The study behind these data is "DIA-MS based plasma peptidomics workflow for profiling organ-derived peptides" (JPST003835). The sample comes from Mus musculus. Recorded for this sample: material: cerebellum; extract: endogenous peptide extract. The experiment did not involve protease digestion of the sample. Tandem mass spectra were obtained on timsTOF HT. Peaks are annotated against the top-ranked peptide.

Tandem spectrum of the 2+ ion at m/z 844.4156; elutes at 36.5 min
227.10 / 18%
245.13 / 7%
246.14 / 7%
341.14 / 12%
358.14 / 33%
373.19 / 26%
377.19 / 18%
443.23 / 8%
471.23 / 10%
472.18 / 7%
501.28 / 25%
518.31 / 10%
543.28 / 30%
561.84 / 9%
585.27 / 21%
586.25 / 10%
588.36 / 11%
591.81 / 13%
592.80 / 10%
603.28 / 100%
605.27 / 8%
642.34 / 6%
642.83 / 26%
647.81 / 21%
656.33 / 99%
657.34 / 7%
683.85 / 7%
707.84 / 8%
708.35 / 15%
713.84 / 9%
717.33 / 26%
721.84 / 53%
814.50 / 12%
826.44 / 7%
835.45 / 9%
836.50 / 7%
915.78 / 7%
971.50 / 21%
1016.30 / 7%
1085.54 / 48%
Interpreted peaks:
* 246.14 = y2
* 377.19 = y3
* 603.28 = y5
* 717.33 = y6
* 373.19 = b3
* 501.28 = b4
* 971.50 = b8
* 1085.54 = b9
* 543.28 = b9++
* 591.81 = b10++
* 656.33 = b11++
* 721.84 = b12++
* 585.27 = y5-H2O
* 586.25 = y5-NH3
* 647.81 = b11-NH3++
* 227.10 = internal PE
* 341.14 = internal NPE
* 358.14 = internal PME
* 471.23 = internal PMEI
* 472.18 = internal NPEM
Proposed sequence: MQLKPMEINPEMLN
Assignment confidence: 99%
Formula: C72H122N18O22S3 | Explained intensity: 76% | Bond coverage: 7 of 13 | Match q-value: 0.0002 | Source protein: Ubiquitin carboxyl-terminal hydrolase isozyme L1 (Uchl1, Q9R0P9) | Organism: Mus musculus